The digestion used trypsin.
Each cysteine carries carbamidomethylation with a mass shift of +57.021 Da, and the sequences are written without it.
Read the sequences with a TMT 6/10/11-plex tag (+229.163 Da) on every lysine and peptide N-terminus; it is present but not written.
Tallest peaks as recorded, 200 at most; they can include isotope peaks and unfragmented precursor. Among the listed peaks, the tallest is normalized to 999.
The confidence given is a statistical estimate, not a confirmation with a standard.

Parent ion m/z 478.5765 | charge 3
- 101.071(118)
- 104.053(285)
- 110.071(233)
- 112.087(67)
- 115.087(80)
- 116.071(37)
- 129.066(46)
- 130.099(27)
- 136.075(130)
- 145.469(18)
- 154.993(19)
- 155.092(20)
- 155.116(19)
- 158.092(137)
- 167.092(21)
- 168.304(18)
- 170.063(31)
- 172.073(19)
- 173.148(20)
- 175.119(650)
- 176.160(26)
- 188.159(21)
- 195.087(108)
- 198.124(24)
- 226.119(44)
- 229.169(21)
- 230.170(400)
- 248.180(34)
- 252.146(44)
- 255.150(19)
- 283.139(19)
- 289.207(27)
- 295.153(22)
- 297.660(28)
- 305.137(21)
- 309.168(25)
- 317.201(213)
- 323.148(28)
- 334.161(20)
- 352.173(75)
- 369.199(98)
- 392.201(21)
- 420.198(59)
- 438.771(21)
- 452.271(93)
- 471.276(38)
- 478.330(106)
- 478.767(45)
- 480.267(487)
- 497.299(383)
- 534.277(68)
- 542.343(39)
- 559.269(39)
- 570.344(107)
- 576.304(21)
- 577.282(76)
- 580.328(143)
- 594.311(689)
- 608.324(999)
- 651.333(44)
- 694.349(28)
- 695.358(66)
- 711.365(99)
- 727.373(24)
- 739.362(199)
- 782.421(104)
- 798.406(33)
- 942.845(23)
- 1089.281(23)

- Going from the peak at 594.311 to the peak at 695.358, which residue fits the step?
  For a gap of 101.047, the match is threonine (T), with residue mass 101.048.

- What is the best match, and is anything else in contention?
  SYQMTPQGHR (prob. 0.99)

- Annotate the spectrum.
  imm. Q = 101.07; imm. M = 104.05; imm. H = 110.07; imm. R-17 = 112.09; imm. Y = 136.08; y1-17 = 158.09; internal GH-28 = 167.09; y1 = 175.12; internal GH = 195.09; internal PQ-28 = 198.12; internal PQ = 226.12; cleaved tag = 230.17; internal PQG = 283.14; a1 = 289.21; y2-17 = 295.15; y5^2 = 297.66; b1 = 317.20; internal QGH = 323.15; y3-17 = 352.17; y3 = 369.20; internal PQGH = 420.20; a2 = 452.27; b2 = 480.27; y9^2 = 559.27; y5-17 = 577.28; a3 = 580.33; y5 = 594.31; b3 = 608.32; y6 = 695.36; a4 = 711.37; b4 = 739.36

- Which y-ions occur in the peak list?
  y1, y3, y5, y6 and y9.

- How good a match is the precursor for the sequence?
  -0.5 ppm, based on a calculated m/z of 478.5768.